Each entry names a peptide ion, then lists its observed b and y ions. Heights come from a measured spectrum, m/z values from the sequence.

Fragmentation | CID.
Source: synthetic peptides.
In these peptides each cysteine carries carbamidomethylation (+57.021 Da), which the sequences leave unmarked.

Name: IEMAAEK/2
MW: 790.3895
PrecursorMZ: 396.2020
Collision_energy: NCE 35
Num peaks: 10
147.113 99 y1+
243.134 4 b2+
275.139 1 y5++
339.660 100 y6++
347.193 4 y3+
445.212 1 b4+
516.249 2 b5+
549.270 22 y5+
645.291 39 b6+
678.313 79 y6+

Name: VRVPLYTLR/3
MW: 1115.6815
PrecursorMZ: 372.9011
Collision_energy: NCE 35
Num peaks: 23
144.605 1 y2++
175.119 8 y1+
178.126 1 b3++
195.129 7 y3++
226.653 35 b4++
256.177 2 b2+
276.661 51 y4++
283.195 36 b5++
288.203 11 y2+
333.203 1 y5++
355.245 19 b3+
364.726 100 b6++
389.251 48 y3+
415.250 12 b7++
431.263 3 y7++
452.298 3 b4+
471.792 2 b8++
509.314 1 y8++
552.314 50 y4+
565.382 34 b5+
665.398 1 y5+
728.445 2 b6+
762.451 1 y6+

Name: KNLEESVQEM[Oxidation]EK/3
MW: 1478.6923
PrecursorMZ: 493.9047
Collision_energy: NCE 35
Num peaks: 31
147.113 2 y1+
212.099 1 y3++
243.140 1 b4++
243.145 1 b2+
276.155 4 y2+
276.620 4 y4++
307.661 1 b5++
340.650 34 y5++
351.177 8 b6++
356.229 3 b3+
390.184 16 y6++
400.711 36 b7++
423.191 9 y3+
433.700 8 y7++
464.740 34 b8++
485.272 18 b4+
498.221 1 y8++
529.262 9 b9++
552.233 29 y4+
562.742 2 y9++
602.779 6 b10++
614.314 9 b5+
619.284 2 y10++
667.301 6 b11++
676.306 3 y11++
680.292 100 y5+
701.346 28 b6+
779.360 4 y6+
800.415 15 b7+
866.392 1 y7+
928.473 2 b8+

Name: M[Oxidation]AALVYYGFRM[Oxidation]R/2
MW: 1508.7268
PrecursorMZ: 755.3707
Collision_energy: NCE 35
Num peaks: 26
219.080 15 b2+
290.117 45 b3+
322.154 42 y2+
403.201 30 b4+
423.208 6 y6++
478.255 12 y3+
502.269 45 b5+
554.274 36 y8++
594.797 20 b10++
610.816 9 y9++
625.324 25 y4+
646.334 42 y10++
665.333 88 b6+
668.315 5 b11++
682.345 100 y5+
828.396 83 b7+
845.409 27 y6+
885.417 12 b8+
1008.472 28 y7+
1032.486 26 b9+
1107.540 14 y8+
1188.587 70 b10+
1220.625 8 y9+
1291.662 7 y10+
1335.622 34 b11+
1362.699 1 y11+

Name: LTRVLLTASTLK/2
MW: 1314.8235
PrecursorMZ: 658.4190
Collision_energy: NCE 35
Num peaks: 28
215.139 4 b2+
260.197 22 y2+
361.245 16 y3+
367.226 3 y7++
371.240 17 b3+
399.266 14 b7++
434.784 14 b8++
448.277 19 y4+
470.309 13 b4+
473.303 2 y9++
478.300 4 b9++
519.314 37 y5+
551.353 11 y10++
583.393 24 b5+
585.366 7 b11++
601.877 8 y11++
620.361 29 y6+
696.477 37 b6+
733.445 21 y7+
797.524 30 b7+
846.529 20 y8+
868.561 59 b8+
945.598 29 y9+
955.594 34 b9+
1056.641 83 b10+
1101.699 1 y10+
1169.725 100 b11+
1202.747 1 y11+

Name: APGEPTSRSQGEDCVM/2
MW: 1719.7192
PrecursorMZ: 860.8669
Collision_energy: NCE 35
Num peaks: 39
249.127 1 y2+
355.161 27 b4+
409.157 10 y3+
442.217 3 b9++
452.214 1 b5+
506.246 2 b10++
524.184 6 y4+
534.757 2 b11++
541.224 2 y9++
553.262 4 b6+
599.278 7 b12++
635.264 3 y11++
640.294 2 b7+
653.227 3 y5+
656.792 34 b13++
683.790 38 y12++
710.248 10 y6+
736.807 66 b14++
748.311 2 y13++
776.822 12 y14++
786.341 88 b15++
796.395 56 b8+
825.348 52 y15++
838.307 9 y7+
883.427 10 b9+
925.339 7 y8+
1011.485 40 b10+
1068.507 10 b11+
1081.440 7 y9+
1168.472 10 y10+
1197.549 33 b12+
1269.520 4 y11+
1312.576 31 b13+
1366.573 100 y12+
1472.607 2 b14+
1495.615 2 y13+
1552.637 10 y14+
1571.675 1 b15+
1649.689 1 y15+

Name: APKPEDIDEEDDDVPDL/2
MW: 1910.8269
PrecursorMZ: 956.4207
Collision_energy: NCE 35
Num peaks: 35
297.192 1 b3+
344.182 35 y3+
394.245 1 b4+
443.250 3 y4+
498.238 1 b9++
523.287 1 b5+
558.277 1 y5+
620.272 1 b11++
638.314 2 b6+
673.304 1 y6+
677.786 1 b12++
735.299 2 b13++
751.398 4 b7+
784.834 8 b14++
788.331 1 y7+
833.360 2 b15++
866.425 5 b8+
872.376 1 y15++
890.873 14 b16++
917.373 1 y8+
920.902 1 y16++
995.468 4 b9+
1046.416 3 y9+
1124.511 4 b10+
1161.443 1 y10+
1239.538 5 b11+
1274.527 1 y11+
1354.564 4 b12+
1389.554 1 y12+
1469.591 8 b13+
1518.597 1 y13+
1568.660 100 b14+
1615.649 2 y14+
1665.713 1 b15+
1743.744 1 y15+

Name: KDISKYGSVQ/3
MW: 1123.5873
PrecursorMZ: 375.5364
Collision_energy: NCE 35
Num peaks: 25
147.076 24 y1+
179.110 1 b3++
222.626 1 b4++
244.129 2 b2+
246.145 3 y2+
286.674 3 b5++
333.177 3 y3+
341.182 2 y6++
357.213 15 b3+
368.205 4 b6++
384.698 1 y7++
390.198 1 y4+
396.716 5 b7++
440.232 8 b8++
444.245 8 b4+
489.766 100 b9++
498.753 19 y9++
553.262 3 y5+
572.340 2 b5+
681.357 1 y6+
735.404 1 b6+
768.389 1 y7+
792.425 1 b7+
879.457 1 b8+
881.473 1 y8+

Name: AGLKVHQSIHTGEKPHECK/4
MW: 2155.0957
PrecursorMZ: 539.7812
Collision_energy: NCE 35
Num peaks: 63
154.075 1 y2++
185.626 1 b4++
191.753 1 y4+++
218.597 1 y3++
224.104 1 y5+++
235.160 5 b5++
242.150 6 b3+
274.492 1 b8+++
287.126 3 y4++
303.690 10 b6++
307.143 30 y2+
312.187 9 b9+++
335.652 24 y5++
357.873 1 b10+++
362.506 5 y9+++
367.719 17 b7++
370.245 8 b4+
399.700 18 y6++
408.193 25 y10+++
410.563 2 b12+++
411.235 18 b8++
436.186 14 y3+
445.887 10 y11+++
464.221 6 y7++
467.777 23 b9++
469.313 21 b5+
474.898 20 y12+++
492.732 15 y8++
496.276 54 b14+++
517.584 84 y13+++
528.627 88 b15+++
536.307 1 b10++
543.256 4 y9++
563.271 31 y14+++
573.245 10 y4+
574.313 16 b16+++
586.830 11 b11++
606.372 31 b6+
611.785 92 y10++
615.341 4 b12++
617.327 89 b17+++
638.992 40 y16+++
668.327 17 y11++
670.671 100 b18+++
676.686 82 y17+++
679.862 34 b13++
695.693 20 y18+++
711.843 42 y12++
734.431 12 b7+
743.910 33 b14++
792.436 2 b15++
798.393 4 y6+
821.463 4 b8+
844.402 7 y14++
893.936 3 y15++
925.487 1 b17++
927.435 1 y7+
934.547 8 b9+
984.457 2 y8+
1005.502 1 b18++
1014.526 1 y17++
1071.606 1 b10+
1085.504 2 y9+

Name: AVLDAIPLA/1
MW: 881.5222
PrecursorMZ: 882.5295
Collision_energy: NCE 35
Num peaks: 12
284.197 1 b3+
300.192 6 y3+
399.224 4 b4+
413.276 3 y4+
470.261 32 b5+
484.313 6 y5+
583.345 100 b6+
599.340 1 y6+
680.398 4 b7+
712.424 1 y7+
793.482 13 b8+
811.492 1 y8+

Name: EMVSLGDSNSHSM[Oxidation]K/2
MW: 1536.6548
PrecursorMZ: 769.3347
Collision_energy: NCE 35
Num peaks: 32
261.090 5 b2+
294.148 3 y2+
360.159 4 b3+
381.180 10 y3+
447.191 2 b4+
461.190 3 y8++
489.701 4 y9++
518.239 7 y4+
546.243 7 y10++
560.275 6 b5+
579.248 1 b11++
589.759 37 y11++
605.271 8 y5+
617.296 2 b6+
639.293 38 y12++
696.282 4 b13++
704.813 6 y13++
719.314 14 y6+
732.323 8 b7+
806.346 33 y7+
819.355 1 b8+
921.373 17 y8+
933.398 2 b9+
978.395 100 y9+
1020.430 3 b10+
1091.479 22 y10+
1157.489 12 b11+
1178.511 33 y11+
1244.521 4 b12+
1277.579 5 y12+
1391.557 4 b13+
1408.620 1 y13+

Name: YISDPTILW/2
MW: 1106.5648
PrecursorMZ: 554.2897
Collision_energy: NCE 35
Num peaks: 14
205.097 50 y1+
277.155 4 b2+
318.181 62 y2+
364.187 2 b3+
431.265 12 y3+
479.214 21 b4+
532.313 73 y4+
576.266 1 b5+
629.366 16 y5+
677.314 6 b6+
744.393 2 y6+
790.398 76 b7+
831.425 3 y7+
903.482 100 b8+

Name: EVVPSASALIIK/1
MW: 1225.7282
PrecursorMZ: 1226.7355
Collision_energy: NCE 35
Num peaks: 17
373.281 2 y3+
425.239 1 b4+
486.365 12 y4+
512.271 3 b5+
557.402 10 y5+
583.309 3 b6+
644.434 13 y6+
670.341 6 b7+
715.471 6 y7+
741.378 16 b8+
802.503 1 y8+
854.462 56 b9+
899.556 100 y9+
967.546 67 b10+
998.624 20 y10+
1080.630 28 b11+
1097.693 7 y11+

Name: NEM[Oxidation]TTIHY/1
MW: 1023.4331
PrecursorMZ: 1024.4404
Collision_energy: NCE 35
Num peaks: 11
319.140 20 y2+
391.128 5 b3+
432.224 9 y3+
492.176 3 b4+
533.272 5 y4+
593.224 7 b5+
634.320 8 y5+
706.308 11 b6+
781.355 21 y6+
843.367 100 b7+
910.398 4 y7+